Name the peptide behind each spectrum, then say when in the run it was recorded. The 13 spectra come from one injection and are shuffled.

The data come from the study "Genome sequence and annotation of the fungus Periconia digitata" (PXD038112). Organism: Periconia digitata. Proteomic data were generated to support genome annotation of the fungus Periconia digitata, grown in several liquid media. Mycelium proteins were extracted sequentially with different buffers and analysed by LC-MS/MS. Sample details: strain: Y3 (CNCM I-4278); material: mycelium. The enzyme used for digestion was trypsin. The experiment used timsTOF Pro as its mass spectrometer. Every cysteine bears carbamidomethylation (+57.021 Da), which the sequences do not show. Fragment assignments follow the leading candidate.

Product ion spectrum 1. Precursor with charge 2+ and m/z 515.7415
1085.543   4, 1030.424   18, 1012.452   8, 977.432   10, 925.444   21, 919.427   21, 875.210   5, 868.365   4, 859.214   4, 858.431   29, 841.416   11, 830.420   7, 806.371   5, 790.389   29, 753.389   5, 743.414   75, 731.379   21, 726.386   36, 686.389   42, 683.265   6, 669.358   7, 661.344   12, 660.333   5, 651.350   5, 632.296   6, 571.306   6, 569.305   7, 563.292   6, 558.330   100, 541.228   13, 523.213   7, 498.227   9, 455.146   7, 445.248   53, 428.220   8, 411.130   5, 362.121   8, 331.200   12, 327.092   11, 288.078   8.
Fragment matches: 288.08 is b3; 327.09 is b4-H2O; 331.20 is y3; 428.22 is y4-NH3; 445.25 is y4; 455.15 is b5-H2O; 558.33 is y5; 669.36 is y6-NH3; 683.27 is b7-NH3; 686.39 is y6; 726.39 is y7-NH3; 743.41 is y7; 841.42 is y8-NH3; 858.43 is y8
Shortlist:
1) DGDGQLNGVR | 99%
Recorded at 11.2 min

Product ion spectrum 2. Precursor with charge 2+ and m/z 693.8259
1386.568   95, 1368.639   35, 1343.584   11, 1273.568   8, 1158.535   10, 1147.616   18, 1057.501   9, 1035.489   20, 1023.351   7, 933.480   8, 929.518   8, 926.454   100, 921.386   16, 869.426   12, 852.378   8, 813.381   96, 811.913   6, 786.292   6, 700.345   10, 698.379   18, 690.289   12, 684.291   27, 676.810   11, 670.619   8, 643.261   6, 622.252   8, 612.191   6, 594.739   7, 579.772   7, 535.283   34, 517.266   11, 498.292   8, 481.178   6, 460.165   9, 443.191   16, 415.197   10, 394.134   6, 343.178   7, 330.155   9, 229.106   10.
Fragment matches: 443.19 is b4-H2O; 517.27 is y5-H2O; 535.28 is y5; 579.77 is y10²⁺; 813.38 is y7; 852.38 is b7; 926.45 is y8; 1057.50 is y9; 1158.54 is y10; 1273.57 is y11
Shortlist:
1) LDTMIDYPGFSK | 99%
Recorded at 31.8 min

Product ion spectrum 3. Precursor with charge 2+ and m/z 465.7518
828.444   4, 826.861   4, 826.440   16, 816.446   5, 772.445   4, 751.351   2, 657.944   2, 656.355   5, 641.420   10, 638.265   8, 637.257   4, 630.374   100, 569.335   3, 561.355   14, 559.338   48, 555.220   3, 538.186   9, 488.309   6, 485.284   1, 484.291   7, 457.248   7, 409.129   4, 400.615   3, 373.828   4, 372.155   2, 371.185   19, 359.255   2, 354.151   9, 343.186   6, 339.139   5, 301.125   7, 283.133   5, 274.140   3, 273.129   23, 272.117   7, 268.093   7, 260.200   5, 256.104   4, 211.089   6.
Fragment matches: 260.20 is y2; 273.13 is a2; 301.13 is b2; 354.15 is b3-H2O; 359.26 is y3; 371.19 is int(AAEV); 372.16 is b3; 457.25 is prec-NH3²⁺; 488.31 is y4; 555.22 is b5-NH3; 559.34 is y5; 630.37 is y6; 816.45 is y7
Shortlist:
1) NWAAEVIK | 99%
Recorded at 23.2 min

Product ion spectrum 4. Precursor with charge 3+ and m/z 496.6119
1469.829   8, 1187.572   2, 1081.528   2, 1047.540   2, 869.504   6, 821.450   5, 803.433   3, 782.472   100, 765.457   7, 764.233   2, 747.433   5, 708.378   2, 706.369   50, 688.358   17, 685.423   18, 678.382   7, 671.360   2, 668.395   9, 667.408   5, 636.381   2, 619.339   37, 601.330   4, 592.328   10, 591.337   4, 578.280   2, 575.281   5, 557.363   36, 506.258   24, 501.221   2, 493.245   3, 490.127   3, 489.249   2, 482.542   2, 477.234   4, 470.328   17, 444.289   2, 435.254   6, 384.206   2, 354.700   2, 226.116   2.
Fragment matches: 226.12 is int(PQ); 435.25 is y8²⁺; 470.33 is y4; 477.23 is int(FEIS); 506.26 is b4; 557.36 is y5; 601.33 is b5-H2O; 619.34 is b5; 667.41 is y6-H2O; 668.40 is y6-NH3; 671.36 is b12²⁺; 678.38 is a6; 685.42 is y6; 688.36 is b6-H2O; 706.37 is b6; 765.46 is y7-NH3; 782.47 is y7; 803.43 is b7; 869.50 is y8
Shortlist:
1) KTFEISPQSPIIK | 99%
Recorded at 24.9 min

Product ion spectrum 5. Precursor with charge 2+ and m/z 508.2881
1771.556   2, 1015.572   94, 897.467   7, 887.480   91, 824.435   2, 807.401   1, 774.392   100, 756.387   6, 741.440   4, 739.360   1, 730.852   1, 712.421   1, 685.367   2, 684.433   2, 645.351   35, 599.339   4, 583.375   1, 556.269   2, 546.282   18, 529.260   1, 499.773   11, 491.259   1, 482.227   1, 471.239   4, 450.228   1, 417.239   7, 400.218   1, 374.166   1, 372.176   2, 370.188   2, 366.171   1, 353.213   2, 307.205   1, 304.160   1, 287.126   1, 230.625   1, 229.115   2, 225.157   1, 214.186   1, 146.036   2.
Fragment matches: 214.19 is a2; 225.16 is b2-NH3; 229.12 is int(EV); 304.16 is y2; 353.21 is b3-H2O; 372.18 is int(EIE); 400.22 is y3-NH3; 417.24 is y3; 471.24 is int(LEVE); 499.77 is prec-NH3²⁺; 529.26 is y4-NH3; 546.28 is y4; 599.34 is b5; 645.35 is y5; 712.42 is b6; 756.39 is y6-H2O; 774.39 is y6; 824.44 is b7-NH3; 887.48 is y7; 1015.57 is prec
Shortlist:
1) KLEVEIER | 99%
Recorded at 13.8 min

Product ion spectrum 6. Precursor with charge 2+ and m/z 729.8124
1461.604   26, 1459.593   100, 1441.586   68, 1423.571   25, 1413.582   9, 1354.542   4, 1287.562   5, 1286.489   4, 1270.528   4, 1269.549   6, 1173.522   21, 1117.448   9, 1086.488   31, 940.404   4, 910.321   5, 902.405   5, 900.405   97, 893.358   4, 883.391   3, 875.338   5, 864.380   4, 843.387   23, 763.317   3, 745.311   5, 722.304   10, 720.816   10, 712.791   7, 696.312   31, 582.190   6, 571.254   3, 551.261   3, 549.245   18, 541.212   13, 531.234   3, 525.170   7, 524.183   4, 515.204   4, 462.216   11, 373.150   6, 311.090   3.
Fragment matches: 373.15 is b4; 462.22 is y4; 531.23 is y5-H2O; 541.21 is b5-H2O; 549.25 is y5; 696.31 is y6; 720.82 is prec-H2O²⁺; 745.31 is b7-H2O; 763.32 is b7; 843.39 is y7; 883.39 is y8-NH3; 893.36 is b8-NH3; 900.41 is y8; 1086.49 is y9; 1173.52 is y10; 1269.55 is y11-H2O; 1270.53 is y11-NH3; 1287.56 is y11
Shortlist:
1) GNNSWGFFSGEEK | 99%
Recorded at 29.7 min

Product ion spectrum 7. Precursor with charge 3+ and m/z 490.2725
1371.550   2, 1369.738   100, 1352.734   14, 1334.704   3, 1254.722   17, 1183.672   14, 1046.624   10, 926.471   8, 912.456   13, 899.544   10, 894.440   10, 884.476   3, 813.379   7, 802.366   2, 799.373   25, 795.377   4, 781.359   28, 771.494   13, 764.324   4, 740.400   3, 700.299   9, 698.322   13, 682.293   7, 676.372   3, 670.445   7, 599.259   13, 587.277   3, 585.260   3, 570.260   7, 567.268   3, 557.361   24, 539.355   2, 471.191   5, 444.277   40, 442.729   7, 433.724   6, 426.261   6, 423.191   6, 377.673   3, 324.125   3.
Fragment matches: 423.19 is b4; 426.26 is y4-H2O; 444.28 is y4; 539.36 is y5-H2O; 557.36 is y5; 570.26 is b5; 670.45 is y6; 676.37 is y12-H2O²⁺; 698.32 is b6; 771.49 is y7; 781.36 is b7-H2O; 799.37 is b7; 894.44 is b8-H2O; 899.54 is y8; 912.46 is b8; 1046.62 is y9; 1183.67 is y10; 1254.72 is y11; 1352.73 is y12-NH3; 1369.74 is y12
Shortlist:
1) VDAHFQTILPSIK | 99%
Recorded at 30.4 min

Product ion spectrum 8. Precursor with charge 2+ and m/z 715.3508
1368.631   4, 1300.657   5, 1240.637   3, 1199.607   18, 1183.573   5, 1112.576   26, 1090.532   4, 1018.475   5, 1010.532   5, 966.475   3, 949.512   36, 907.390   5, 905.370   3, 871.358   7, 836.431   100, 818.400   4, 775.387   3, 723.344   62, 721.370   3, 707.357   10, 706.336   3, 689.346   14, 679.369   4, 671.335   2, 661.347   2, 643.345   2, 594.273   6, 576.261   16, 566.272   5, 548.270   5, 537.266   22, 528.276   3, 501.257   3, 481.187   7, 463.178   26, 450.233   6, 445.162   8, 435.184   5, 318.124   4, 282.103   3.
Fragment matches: 318.12 is b3; 450.23 is y4; 463.18 is b4-H2O; 481.19 is b4; 537.27 is y5; 576.26 is b5-H2O; 594.27 is b5; 689.35 is b6-H2O; 707.36 is b6; 723.34 is y6; 836.43 is y7; 949.51 is y8; 1112.58 is y9; 1199.61 is y10; 1300.66 is y11
Shortlist:
1) ETSYILWSTMAK | 99%
Recorded at 33.3 min

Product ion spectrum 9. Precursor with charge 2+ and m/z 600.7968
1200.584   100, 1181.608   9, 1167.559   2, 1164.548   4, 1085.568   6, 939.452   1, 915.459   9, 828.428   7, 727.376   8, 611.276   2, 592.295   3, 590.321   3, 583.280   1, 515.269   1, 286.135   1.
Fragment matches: 286.14 is b3; 583.28 is a6; 590.32 is y5; 592.30 is prec-NH3²⁺; 611.28 is b6; 727.38 is y6; 828.43 is y7; 915.46 is y8; 939.45 is b9; 1085.57 is y10; 1200.58 is prec
Shortlist:
1) DGLSTHSQLSR | 99%
Recorded at 10.3 min

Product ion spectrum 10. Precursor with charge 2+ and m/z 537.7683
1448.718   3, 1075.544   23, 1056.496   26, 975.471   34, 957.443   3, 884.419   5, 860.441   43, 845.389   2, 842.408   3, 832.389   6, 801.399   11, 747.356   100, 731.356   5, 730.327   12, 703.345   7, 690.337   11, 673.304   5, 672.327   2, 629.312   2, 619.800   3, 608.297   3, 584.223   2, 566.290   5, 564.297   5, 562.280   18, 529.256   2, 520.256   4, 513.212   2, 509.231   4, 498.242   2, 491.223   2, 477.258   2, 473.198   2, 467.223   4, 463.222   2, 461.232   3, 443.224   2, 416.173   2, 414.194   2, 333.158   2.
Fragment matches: 414.19 is int(DIGQ); 416.17 is int(TQDA); 443.22 is y4-H2O; 461.23 is y4; 473.20 is int(QTQD); 529.26 is prec-NH3²⁺; 562.28 is y5; 672.33 is y6-H2O; 673.30 is y6-NH3; 690.34 is y6; 730.33 is y7-NH3; 747.36 is y7; 860.44 is y8; 975.47 is y9
Shortlist:
1) VDIGQTQDAK | 99%
Recorded at 10.6 min

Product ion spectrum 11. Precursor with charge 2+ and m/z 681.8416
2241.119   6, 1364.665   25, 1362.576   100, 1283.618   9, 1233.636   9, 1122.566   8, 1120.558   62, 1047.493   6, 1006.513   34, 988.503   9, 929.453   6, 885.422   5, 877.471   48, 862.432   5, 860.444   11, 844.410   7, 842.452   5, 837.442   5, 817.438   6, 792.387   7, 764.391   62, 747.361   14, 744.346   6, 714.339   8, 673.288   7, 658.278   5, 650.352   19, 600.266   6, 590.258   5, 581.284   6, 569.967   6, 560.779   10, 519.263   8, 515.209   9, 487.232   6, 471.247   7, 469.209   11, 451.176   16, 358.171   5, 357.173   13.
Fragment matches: 357.17 is b3; 519.26 is y4-H2O; 560.78 is y9²⁺; 581.28 is b5-H2O; 650.35 is y5; 747.36 is y6-NH3; 764.39 is y6; 860.44 is y7-NH3; 877.47 is y7; 988.50 is y8-H2O; 1006.51 is y8; 1120.56 is y9; 1233.64 is y10
Shortlist:
1) EINELNLEFNK | 99%
Recorded at 30.1 min

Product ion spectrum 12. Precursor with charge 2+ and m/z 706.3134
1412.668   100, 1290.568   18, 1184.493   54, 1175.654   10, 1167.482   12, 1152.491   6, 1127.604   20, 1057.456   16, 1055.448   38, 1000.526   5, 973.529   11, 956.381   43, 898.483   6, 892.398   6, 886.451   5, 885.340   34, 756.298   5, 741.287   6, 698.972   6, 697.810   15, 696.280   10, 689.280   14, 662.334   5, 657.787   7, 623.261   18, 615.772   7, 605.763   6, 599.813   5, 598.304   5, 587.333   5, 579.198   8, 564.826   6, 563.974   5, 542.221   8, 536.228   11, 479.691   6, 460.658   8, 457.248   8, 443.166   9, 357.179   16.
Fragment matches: 357.18 is b3; 536.23 is y4; 623.26 is y5; 697.81 is prec-NH3²⁺; 885.34 is y7; 956.38 is y8; 1055.45 is y9; 1167.48 is y10-NH3; 1184.49 is y10
Shortlist:
1) VQEVAMMSMEEK | 99%
Recorded at 23.5 min

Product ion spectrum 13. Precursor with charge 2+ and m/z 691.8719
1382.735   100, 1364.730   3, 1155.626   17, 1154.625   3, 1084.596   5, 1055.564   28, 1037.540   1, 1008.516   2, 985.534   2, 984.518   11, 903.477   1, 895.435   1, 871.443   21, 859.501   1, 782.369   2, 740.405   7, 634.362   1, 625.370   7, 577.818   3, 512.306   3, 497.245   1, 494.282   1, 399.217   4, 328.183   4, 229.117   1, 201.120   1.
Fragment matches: 201.12 is a2; 229.12 is b2; 328.18 is b3; 399.22 is b4; 512.31 is b5; 577.82 is y10²⁺; 625.37 is y5; 634.36 is y11²⁺; 740.41 is y6; 871.44 is y7; 895.44 is b8; 984.52 is y8; 1008.52 is b9; 1037.54 is y9-H2O; 1055.56 is y9; 1154.63 is y10; 1382.74 is prec
Shortlist:
1) DIVALMDHLTVR | 99%
Recorded at 36.9 min